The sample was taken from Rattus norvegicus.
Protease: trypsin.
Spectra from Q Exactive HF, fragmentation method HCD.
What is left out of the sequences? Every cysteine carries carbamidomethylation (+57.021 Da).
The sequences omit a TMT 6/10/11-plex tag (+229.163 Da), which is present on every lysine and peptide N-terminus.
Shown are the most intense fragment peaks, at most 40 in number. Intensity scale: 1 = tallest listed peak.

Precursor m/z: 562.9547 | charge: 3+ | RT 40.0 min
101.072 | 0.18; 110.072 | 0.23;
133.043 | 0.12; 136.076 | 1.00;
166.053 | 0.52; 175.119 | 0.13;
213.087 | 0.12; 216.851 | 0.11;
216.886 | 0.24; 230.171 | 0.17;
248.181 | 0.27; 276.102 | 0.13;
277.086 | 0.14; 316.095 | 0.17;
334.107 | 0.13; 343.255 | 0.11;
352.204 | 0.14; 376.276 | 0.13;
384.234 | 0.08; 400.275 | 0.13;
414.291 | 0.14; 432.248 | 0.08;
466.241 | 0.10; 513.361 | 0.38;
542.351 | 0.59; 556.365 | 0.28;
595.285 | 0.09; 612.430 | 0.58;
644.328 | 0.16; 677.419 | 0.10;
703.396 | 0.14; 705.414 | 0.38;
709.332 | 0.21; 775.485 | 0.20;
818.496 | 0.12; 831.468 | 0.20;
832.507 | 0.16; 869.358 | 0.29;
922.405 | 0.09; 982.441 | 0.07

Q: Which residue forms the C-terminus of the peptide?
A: Arginine [R].

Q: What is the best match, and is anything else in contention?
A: LAQYLCNEYQR [confident, 99%]

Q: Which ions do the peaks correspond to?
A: y1 = 175.12 | y3 = 466.24 | y4 = 595.29 | y5 = 709.33 | y6 = 869.36 | y7 = 982.44 | b1 = 343.26 | b2 = 414.29 | b3 = 542.35 | b4 = 705.41 | b5 = 818.50 | a4 = 677.42 | immonium Q = 101.07 | immonium C(cam) = 133.04 | immonium Y = 136.08 | tag ion = 230.17

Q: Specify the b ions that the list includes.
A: b1, b2, b3, b4 and b5.

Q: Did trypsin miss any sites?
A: Zero missed sites.

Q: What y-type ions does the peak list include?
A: y1, y3, y4, y5, y6 and y7.